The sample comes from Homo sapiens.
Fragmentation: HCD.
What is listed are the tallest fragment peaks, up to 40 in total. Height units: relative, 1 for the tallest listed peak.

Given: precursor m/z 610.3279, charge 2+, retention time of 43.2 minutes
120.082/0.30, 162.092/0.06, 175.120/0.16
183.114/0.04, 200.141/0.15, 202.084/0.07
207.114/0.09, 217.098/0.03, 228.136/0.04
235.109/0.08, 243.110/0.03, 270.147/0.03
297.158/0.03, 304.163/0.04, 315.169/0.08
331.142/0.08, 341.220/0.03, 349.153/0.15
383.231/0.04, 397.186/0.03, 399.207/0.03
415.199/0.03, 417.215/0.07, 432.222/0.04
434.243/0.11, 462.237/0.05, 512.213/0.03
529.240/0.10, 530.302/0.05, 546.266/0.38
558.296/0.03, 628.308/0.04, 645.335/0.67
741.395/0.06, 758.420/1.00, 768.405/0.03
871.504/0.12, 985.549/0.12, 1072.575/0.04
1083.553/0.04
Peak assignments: 175.120 [y1 +R], 304.163 [y2 +E], 432.222 [y3 +Q], 546.266 [y4 +N], 645.335 [y5 +V], 758.420 [y6 +L], 871.504 [y7 +I], 985.549 [y8 +N], 1072.575 [y9 +S], 235.109 [b2 +FS], 349.153 [b3 +N], 462.237 [b4 +I], 415.199 [y3-NH3], 529.240 [y4-NH3], 628.308 [y5-NH3], 741.395 [y6-NH3], 217.098 [b2-H2O], 331.142 [b3-H2O], 558.296 [b5-NH3], 207.114 [a2], 434.243 [a4], 200.141 [internal NI-CO], 202.084 [internal SN], 228.136 [internal NI], 243.110 [internal NQ], 297.158 [internal SNI-H2O], 315.169 [internal SNI], 341.220 [internal NIL], 120.082 [immonium F]
What it could be:
1. FSNILVNQER (confident, 99%)
Formula: C53H86N16O17; Calculated mass: 1218.6357 Da; Matched intensity: 91%; Backbone bonds with an ion: 9 of 9; Protein: Endonuclease/exonuclease/phosphatase family domain-containing protein 1 (EEPD1, Q7L9B9); Protein positions: 30-39; Organism: Homo sapiens; Precursor neutral mass: 1218.641 Da